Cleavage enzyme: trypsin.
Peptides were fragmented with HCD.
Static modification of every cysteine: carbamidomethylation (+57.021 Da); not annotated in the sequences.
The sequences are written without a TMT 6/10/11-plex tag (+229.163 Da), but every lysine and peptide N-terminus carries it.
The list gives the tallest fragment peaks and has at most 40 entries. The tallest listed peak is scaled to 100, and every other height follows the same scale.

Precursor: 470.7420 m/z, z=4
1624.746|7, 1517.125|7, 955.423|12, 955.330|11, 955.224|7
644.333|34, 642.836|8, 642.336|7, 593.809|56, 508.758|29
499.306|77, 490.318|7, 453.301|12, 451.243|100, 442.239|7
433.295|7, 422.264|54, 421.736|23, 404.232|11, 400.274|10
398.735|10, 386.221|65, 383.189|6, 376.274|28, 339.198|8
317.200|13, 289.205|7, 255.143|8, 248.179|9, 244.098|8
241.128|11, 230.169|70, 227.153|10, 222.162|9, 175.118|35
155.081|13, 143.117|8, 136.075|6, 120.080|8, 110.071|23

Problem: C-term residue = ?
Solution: R, that is, arginine.

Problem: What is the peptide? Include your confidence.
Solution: SS[Phospho]LPGIDTRPSTSPR (prob. 98%)

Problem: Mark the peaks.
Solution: 155.081 -> PG internal, 175.118 -> y1, 230.169 -> intact tag, 255.143 -> y2-NH3, 289.205 -> a1, 317.200 -> b1, 383.189 -> PGID internal, 386.221 -> b2-H3PO4, 442.239 -> y4-H2O, 451.243 -> y8 2+, 499.306 -> b3-H3PO4, 508.758 -> y9 2+, 593.809 -> y11 2+, 642.336 -> y12 2+, 642.836 -> y12 2+ M+1, 644.333 -> y6